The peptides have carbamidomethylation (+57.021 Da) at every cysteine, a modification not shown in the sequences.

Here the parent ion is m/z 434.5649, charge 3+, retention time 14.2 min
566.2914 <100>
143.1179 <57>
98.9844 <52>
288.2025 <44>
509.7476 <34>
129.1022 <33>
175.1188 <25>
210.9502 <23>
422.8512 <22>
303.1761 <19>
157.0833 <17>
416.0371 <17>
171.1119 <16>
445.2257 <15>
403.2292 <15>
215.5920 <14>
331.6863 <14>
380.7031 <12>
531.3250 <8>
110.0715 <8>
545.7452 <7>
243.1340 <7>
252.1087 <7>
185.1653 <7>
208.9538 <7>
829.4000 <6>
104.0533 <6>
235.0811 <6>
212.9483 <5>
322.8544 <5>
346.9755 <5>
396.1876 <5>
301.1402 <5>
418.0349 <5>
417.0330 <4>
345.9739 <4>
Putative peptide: AVLEETRAEQR
Reliability: high
Runners-up: none found
Mass error: -0.5 ppm; Explained intensity: 45%; Cleavages seen: 6 of 10; Order taken from the database: A1-V2, T6-E9
Peaks accounted for: a2 143.1179; b2 171.1119; y1 175.1188; int. LE 243.1340; y2 303.1761; y6++ 380.7031; y7++ 445.2257; y8++ 509.7476; y9++ 566.2914

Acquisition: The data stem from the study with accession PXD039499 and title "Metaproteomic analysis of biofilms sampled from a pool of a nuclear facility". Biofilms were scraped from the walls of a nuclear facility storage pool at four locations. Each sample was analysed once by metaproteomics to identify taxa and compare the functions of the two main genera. The sample: organism: biofilm bacterial community (Sphingomonas, Caulobacter, Acidovorax); material: biofilm scraped from pool wall; setting: storage pool for radioactive materials in a nuclear facility. Cleaved with trypsin. Instrument used: Q Exactive HF.